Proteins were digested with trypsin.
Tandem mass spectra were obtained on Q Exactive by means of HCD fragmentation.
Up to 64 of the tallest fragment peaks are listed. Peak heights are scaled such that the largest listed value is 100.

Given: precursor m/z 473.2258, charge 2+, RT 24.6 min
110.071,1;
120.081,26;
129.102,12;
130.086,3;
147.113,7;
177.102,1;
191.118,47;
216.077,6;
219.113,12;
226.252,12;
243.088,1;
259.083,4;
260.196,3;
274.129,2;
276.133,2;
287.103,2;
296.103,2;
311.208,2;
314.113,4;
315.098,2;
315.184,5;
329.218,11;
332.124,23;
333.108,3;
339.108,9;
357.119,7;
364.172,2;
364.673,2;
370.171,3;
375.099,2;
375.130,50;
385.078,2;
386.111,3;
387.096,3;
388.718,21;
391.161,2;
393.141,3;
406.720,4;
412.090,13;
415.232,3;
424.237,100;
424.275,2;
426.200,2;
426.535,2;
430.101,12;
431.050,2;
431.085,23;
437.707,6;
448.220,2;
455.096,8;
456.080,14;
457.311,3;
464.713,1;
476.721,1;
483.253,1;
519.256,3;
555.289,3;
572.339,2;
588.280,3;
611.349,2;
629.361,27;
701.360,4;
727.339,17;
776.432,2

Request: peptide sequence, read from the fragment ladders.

Taking the precursor at m/z 473.2258 with its charge of 2+, we get a neutral mass of 944.437 Da.

Start at 19.018 (water plus a proton) and follow the y series from the C-terminus:
y1 147.113: +128.095 = K
y2 260.196: +113.083 = L/I
y? 555.289: +295.093 = residues not identified by this step
y? 727.339: +172.050 = perhaps D + G (order unknown)
What remains between the final y ion and the whole peptide (MH+)? 218.11 = perhaps A + F (order unknown)

b ions in order from the N-terminus, measured from a proton (1.007):
b2 219.113: +218.106 = perhaps A + F (order unknown)
b3 276.133: +57.020 = G
b4 391.161: +115.028 = D
b5 519.256: +128.095 = K
Last b -> MH+ - H2O (whole peptide): 408.18 = residues not identified by this step

Given the precursor mass, the b ion at 519.256 and the y ion at 260.196 break bonds that are 167.00 apart: S(+79.97)

That gives <gap 218.106>GDKS[Phospho]LK; these steps do not settle the rest. Mass does not tell L from I, so L stands for either.

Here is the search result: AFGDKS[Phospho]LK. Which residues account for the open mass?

AF accounts for the 218.106 gap (calc. 218.106).
Peptide mass: 944.437 Da (calculated).

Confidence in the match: 0.99
Labelled peaks:
y1 147.113
y2 260.196
y4 555.289
y6 727.339
y6++ 364.172
y7++ 437.707
b2 219.113
b3 276.133
b4 391.161
b5 519.256
y1-H2O 129.102
y1-NH3 130.086
y3-H3PO4 329.218
y4-H3PO4 457.311
y5-H3PO4 572.339
y6-H3PO4 629.361
y6-H3PO4++ 315.184
y7-H3PO4 776.432
y7-H3PO4++ 388.718
b6-H3PO4 588.280
b7-H3PO4 701.360
a2 191.118
p-H3PO4++ 424.237
p-NH3++ 464.713
internal-KS[Phospho] 296.103
internal-FGDK 448.220
imm(F) 120.081